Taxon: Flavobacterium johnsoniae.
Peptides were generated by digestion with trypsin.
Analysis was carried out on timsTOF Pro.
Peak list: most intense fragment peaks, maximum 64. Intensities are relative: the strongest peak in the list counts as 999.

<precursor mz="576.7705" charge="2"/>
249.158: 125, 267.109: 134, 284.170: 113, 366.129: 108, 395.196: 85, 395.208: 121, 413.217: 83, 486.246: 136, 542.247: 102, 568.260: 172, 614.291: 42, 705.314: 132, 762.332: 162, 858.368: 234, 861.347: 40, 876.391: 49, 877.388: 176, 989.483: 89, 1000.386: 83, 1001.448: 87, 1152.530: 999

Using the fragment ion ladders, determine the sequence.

For the precursor at m/z 576.7705 in charge state 2+, the neutral mass is 1151.526 Da.

The y series is read from the C-terminus and starts from water plus a proton (19.018):
y2 284.170: +265.152 = a gap that could be H + K
y3 413.217: +129.047 = E
y4 542.247: +129.030 = E
y5 705.314: +163.067 = Y
y6 762.332: +57.018 = G
y7 876.391: +114.059 = N
y8 989.483: +113.092 = L/I
From the last y ion to the intact peptide (MH+): 163.05 = Y

From these steps alone: YLNGYEE[gap 265.152]. L is written for L/I.

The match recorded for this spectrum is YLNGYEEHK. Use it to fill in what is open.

265.152 Da is HK, whose residues add up to 265.154.
Its calculated mass is 1151.525 Da, and the precursor gives 1151.526.

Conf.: almost certain
Assigned peaks: 1152.53 (precursor), 858.37 (y7-H2O), 568.26 (precursor-NH3++), 762.33 (y6), 705.31 (y5), 249.16 (a2), 395.21 (y3-H2O), 284.17 (y2), 542.25 (y4), 989.48 (y8), 413.22 (y3), 876.39 (y7)